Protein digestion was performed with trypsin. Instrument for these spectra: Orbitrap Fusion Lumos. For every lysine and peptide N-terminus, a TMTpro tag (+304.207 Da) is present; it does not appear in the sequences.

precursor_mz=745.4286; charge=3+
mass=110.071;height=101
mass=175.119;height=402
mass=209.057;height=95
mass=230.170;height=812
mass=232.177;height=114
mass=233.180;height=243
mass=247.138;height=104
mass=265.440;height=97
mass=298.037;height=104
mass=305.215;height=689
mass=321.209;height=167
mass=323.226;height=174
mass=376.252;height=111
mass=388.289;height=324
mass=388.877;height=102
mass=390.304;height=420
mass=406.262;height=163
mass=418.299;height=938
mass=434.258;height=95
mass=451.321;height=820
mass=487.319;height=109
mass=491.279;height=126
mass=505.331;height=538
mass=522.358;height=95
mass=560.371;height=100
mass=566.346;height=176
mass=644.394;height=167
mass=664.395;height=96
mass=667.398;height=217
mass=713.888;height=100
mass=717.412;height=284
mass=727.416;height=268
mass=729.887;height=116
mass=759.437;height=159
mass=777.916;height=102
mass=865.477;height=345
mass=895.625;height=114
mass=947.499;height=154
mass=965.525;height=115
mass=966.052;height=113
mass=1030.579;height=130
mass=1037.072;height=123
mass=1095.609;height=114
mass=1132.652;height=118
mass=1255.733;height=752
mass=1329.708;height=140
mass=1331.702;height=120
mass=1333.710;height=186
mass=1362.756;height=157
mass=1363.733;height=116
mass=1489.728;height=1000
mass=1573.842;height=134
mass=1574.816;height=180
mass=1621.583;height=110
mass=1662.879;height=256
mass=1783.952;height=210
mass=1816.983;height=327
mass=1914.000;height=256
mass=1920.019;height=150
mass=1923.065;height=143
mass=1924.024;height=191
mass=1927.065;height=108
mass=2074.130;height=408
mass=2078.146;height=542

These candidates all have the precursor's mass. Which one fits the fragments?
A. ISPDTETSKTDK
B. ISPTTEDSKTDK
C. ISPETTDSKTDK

A, peptide ISPDTETSKTDK. Count of matched b and y ions: 12 for A, 8 for B and 8 for C.

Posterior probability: 0.99
Identified fragments: 451.321 y1; 566.346 y2; 667.398 y3; 644.394 y6 2+; 759.437 y8 2+; 865.477 y10 2+; 1816.983 y11; 418.299 b1; 505.331 b2; 717.412 b4; 947.499 b6; 1783.952 b11; 487.319 b2-H2O; 390.304 a1; 305.215 cleaved tag